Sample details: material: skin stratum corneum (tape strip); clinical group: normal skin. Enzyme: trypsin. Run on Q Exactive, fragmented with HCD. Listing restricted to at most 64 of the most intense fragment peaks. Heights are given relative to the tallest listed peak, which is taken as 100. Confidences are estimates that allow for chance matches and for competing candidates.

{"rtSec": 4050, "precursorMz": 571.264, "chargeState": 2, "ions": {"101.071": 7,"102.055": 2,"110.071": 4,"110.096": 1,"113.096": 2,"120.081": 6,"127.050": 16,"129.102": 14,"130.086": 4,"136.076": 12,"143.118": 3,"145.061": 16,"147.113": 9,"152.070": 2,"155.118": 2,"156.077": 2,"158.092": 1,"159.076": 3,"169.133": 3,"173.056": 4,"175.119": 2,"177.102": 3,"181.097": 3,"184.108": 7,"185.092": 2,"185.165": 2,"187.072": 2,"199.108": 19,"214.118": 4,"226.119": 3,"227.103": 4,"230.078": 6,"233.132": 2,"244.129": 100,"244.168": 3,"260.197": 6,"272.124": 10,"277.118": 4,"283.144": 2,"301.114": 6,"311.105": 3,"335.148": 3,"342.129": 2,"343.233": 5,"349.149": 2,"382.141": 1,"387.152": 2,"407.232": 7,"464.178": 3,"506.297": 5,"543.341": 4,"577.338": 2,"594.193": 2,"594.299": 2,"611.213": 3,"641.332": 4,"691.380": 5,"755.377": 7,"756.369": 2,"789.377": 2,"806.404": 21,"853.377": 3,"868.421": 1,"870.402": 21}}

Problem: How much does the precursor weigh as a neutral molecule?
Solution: In daltons, 1140.513, from (m/z − 1.00728) × 2.

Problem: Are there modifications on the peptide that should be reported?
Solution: The answer is yes: carbamidomethylation on the N-terminus and oxidation on M7.

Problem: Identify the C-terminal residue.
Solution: Lysine, symbol K.

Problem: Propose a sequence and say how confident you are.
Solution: [Carbamidomethyl]-DVDNAYM[Oxidation]IK - very likely, 85%

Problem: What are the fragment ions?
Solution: {"147.11": "y1", "260.20": "y2", "407.23": "y3", "641.33": "y5", "755.38": "y6", "870.40": "y7", "173.06": "b1", "272.12": "b2", "387.15": "b3", "129.10": "y1-H2O", "130.09": "y1-NH3", "343.23": "y3-CH4SO", "506.30": "y4-CH4SO", "577.34": "y5-CH4SO", "691.38": "y6-CH4SO", "806.40": "y7-CH4SO", "853.38": "y7-NH3", "145.06": "a1", "244.13": "a2", "230.08": "DN internal", "301.11": "DNA internal", "311.11": "YM[Oxidation] internal", "349.15": "NAY internal", "382.14": "AYM[Oxidation] internal", "464.18": "DNAY internal", "136.08": "Y immonium"}

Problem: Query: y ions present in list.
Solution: y1, y2, y3, y5, y6 and y7.

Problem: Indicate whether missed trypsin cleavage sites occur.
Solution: No missed sites.